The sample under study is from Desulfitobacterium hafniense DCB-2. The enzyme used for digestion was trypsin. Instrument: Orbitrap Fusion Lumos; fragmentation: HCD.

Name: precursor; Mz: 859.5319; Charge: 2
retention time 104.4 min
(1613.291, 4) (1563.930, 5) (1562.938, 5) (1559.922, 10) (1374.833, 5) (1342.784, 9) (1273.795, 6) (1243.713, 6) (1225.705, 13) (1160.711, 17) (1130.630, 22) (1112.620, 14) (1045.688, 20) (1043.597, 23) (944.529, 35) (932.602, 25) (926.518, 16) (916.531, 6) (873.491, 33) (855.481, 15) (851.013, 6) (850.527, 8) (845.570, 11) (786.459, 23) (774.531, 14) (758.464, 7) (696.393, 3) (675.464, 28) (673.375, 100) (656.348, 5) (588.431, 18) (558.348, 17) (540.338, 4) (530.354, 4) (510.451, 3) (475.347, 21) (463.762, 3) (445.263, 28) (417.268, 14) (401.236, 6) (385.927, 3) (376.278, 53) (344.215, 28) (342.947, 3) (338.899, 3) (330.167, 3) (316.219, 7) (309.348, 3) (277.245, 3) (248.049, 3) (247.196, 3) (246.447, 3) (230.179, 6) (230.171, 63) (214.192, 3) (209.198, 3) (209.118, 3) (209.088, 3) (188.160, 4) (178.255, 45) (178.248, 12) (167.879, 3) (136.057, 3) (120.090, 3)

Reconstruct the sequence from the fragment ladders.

The precursor is at m/z 859.5319, its charge is 2+, and its neutral mass is 1717.049 Da.

Series: y; read from: C-terminus; start: water plus a proton (19.018):
y1 376.278: +357.260 = K(+229.16)
y2 475.347: +99.069 = V
y3 588.431: +113.084 = L/I
y4 675.464: +87.033 = S
y5 774.531: +99.067 = V
y6 845.570: +71.039 = A
y7 932.602: +87.032 = S
y8 1045.688: +113.086 = L/I
y9 1160.711: +115.023 = D
y10 1273.795: +113.084 = L/I
The last y ion falls 444.26 short of MH+, which corresponds to a gap that could be N + T, or Q + S, after taking off the terminal +229.16

b series, read from the N-terminus, starting from a proton (1.007):
b1 344.215: +343.208 = N with the terminal +229.16
b2 445.263: +101.048 = T
b3 558.348: +113.085 = L/I
b4 673.375: +115.027 = D
b5 786.459: +113.084 = L/I
b6 873.491: +87.032 = S
b7 944.529: +71.038 = A
b8 1043.597: +99.068 = V
b9 1130.630: +87.033 = S
b10 1243.713: +113.083 = L/I
b11 1342.784: +99.071 = V
Last b ion to whole peptide (MH+, less water): 357.26 = K(+229.16)

Peptide match [TMT6plex]-NTLDLSAVSLVK[TMT6plex]; calc. mass 1717.039 Da. These steps cannot tell L from I.

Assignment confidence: confident, 99%
Peak identities: 673.375 [b(4)], 230.171 [intact tag], 376.278 [y(1)], 944.529 [b(7)], 873.491 [b(6)], 675.464 [y(4)], 445.263 [b(2)], 344.215 [b(1)], 932.602 [y(7)], 786.459 [b(5)], 1043.597 [b(8)], 1130.630 [b(9)], 475.347 [y(2)], 1045.688 [y(8)], 588.431 [y(3)], 558.348 [b(3)], 1160.711 [y(9)], 926.518 [b(7)-H2O], 855.481 [b(6)-H2O], 1112.620 [b(9)-H2O], 774.531 [y(5)], 417.268 [a(2)], 1225.705 [b(10)-H2O], 845.570 [y(6)], 1342.784 [b(11)], 850.527 [parent-H2O++], 758.464 [a(5)], 316.219 [a(1)], 851.013 [parent-NH3++], 1273.795 [y(10)], 916.531 [a(7)], 1243.713 [b(10)], 656.348 [b(4)-NH3], 540.338 [b(3)-H2O], 530.354 [a(3)], 330.167 [int TLD]